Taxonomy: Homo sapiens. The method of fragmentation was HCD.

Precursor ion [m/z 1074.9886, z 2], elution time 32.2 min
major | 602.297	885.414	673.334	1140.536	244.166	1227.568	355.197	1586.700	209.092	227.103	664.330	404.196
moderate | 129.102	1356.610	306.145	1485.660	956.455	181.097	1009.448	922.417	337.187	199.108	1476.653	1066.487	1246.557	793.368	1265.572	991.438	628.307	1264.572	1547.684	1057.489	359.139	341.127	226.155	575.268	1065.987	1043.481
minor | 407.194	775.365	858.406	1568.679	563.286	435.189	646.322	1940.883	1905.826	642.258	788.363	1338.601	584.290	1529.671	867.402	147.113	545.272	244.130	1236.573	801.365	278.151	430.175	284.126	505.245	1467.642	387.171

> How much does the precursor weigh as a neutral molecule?
Subtract 1.00728 from the m/z and multiply the result by 2: 2147.963 Da.

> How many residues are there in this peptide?
It has 20 residues.

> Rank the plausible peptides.
[-17.0265]-QPPEKTEESPSAPDAPTC[+57.0215]PK
Estimated confidence: 99%
Competing matches: none found

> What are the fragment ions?
147.113 → y1
244.166 → y2
404.196 → y3
505.245 → y4
602.297 → y5
673.334 → y6
788.363 → y7
885.414 → y8
956.455 → y9
1043.481 → y10
1140.536 → y11
1227.568 → y12
1356.610 → y13
1485.660 → y14
1586.700 → y15
1940.883 → y18
209.092 → b2
306.145 → b3
435.189 → b4
563.286 → b5
664.330 → b6
793.368 → b7
922.417 → b8
1009.448 → b9
1264.572 → b12
1476.653 → b14
1547.684 → b15
1905.826 → b18
129.102 → y1-H2O
226.155 → y2-H2O
387.171 → y3-NH3
584.290 → y5-H2O
867.402 → y8-H2O
1338.601 → y13-H2O
1467.642 → y14-H2O
1568.679 → y15-H2O
545.272 → b5-H2O
646.322 → b6-H2O
775.365 → b7-H2O
991.438 → b9-H2O
1246.557 → b12-H2O
1529.671 → b15-H2O
181.097 → a2
278.151 → a3
407.194 → a4
1236.573 → a12
1065.987 → p-H2O 2+
1066.487 → p-NH3 2+
199.108 → internal PT
227.103 → internal PE
284.126 → internal APD
337.187 → internal PEK-H2O
341.127 → internal PTC[+57.0215]-H2O
355.197 → internal PEK
359.139 → internal PTC[+57.0215]
430.175 → internal APTC[+57.0215]
642.258 → internal PDAPTC[+57.0215]
1265.572 → b12 13C

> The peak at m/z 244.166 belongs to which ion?
For m/z 244.166, the assignment is y2: the last 2 residues (PK), charge 1+.